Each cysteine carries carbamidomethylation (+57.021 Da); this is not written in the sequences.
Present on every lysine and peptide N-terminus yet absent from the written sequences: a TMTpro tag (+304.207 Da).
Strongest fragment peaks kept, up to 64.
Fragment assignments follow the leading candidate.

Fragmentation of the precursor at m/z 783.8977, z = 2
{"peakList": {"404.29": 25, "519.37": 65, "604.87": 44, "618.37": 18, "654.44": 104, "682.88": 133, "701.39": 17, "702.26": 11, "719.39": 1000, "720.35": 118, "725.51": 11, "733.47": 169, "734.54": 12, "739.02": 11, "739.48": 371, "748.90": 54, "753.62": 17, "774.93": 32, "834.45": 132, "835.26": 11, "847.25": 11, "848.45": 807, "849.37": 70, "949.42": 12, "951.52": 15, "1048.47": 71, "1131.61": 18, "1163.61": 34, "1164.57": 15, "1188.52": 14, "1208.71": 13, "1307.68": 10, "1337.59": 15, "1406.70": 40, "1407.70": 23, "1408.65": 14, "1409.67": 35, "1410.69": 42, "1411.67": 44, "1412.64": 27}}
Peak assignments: y6 at 719.39; y7 at 834.45; y9 at 1048.47; y10 at 1163.61; b1 at 404.29; b2 at 519.37; b3 at 618.37; b4 at 733.47; b5 at 848.45; b7 at 1131.61; precursor-H2O²⁺ at 774.93; y6 iso1 at 720.35; b4 iso1 at 734.54; y7 iso1 at 835.26; b5 iso1 at 849.37; y10 iso1 at 1164.57
Interpretation: VDVDDPWGFGR (confident)
Modified residues: only the fixed ones
Formula: C65[13C]7H104N16[15N]2O21
Calculated mass: 1565.7799 Da
Precursor error: +0.6 ppm
Protein: Cytochrome c oxidase subunit 1 (KY5_1642, A0A291Q4G9)
Protein positions: 514-524
Protein's organism: Streptomyces formicae

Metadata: The specimen is from Streptomyces formicae. The sample: material: whole-cell biomass; medium: SFM agar; time: 5 days growth. Proteolysis: trypsin. Setup: Orbitrap Eclipse, CID. Fragment tolerance: 0.5 m/z.